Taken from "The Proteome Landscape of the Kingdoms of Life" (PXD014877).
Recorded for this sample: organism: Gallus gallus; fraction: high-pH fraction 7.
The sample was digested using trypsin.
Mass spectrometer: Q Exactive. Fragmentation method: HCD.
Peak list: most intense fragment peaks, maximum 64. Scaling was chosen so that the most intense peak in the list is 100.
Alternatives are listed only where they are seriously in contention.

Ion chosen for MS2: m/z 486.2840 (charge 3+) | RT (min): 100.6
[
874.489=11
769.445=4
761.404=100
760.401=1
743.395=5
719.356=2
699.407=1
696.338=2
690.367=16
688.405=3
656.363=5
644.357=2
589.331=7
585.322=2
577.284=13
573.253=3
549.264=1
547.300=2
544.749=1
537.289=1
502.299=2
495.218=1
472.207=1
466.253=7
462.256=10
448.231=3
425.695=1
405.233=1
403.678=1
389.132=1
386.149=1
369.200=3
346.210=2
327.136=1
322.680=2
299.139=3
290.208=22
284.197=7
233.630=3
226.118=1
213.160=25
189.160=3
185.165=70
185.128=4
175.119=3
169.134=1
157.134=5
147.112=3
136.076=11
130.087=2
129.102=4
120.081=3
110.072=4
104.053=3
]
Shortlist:
1. KVEDLALVSGVGAAK (very likely)
Mods: none
Monoisotopic mass: 1455.8297 Da
Intensity explained: 8%
Backbone bonds with an ion: 7 of 14
Protein: Endonuclease/exonuclease/phosphatase family domain-containing protein 1 (EEPD1, A0A8V0Z915)
Taxon: Gallus gallus
Observed mass: 1455.830 Da
Identified fragments: {"y1-H2O": 129.10, "y1-NH3": 130.09, "y1": 147.11, "y4": 346.21, "y6": 502.30, "b5": 585.32, "y7": 589.33, "b6": 656.36, "y8": 688.41, "b7": 769.45}